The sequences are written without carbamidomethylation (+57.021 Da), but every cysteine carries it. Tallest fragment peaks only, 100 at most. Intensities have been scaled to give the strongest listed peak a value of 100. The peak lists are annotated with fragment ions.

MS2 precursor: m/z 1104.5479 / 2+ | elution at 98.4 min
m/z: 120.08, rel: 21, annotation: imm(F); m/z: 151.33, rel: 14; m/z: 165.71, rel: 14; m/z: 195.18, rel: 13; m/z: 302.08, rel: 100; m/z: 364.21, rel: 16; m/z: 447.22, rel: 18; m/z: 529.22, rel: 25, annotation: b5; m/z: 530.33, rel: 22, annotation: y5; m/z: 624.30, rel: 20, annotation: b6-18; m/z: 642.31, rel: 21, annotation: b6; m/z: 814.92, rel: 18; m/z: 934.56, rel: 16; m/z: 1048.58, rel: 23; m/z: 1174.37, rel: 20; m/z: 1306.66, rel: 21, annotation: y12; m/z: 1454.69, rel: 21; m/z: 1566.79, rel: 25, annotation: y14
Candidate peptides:
1. ENADVIIM(ox)DDNFATIVNVAK: 0.60

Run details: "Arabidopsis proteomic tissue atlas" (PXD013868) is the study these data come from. The sample was prepared from Arabidopsis thaliana. Sample conditions: strain: Columbia-0; genotype: wild type. The proteins had been digested by trypsin. Note that the data were acquired on Q Exactive HF with HCD fragmentation.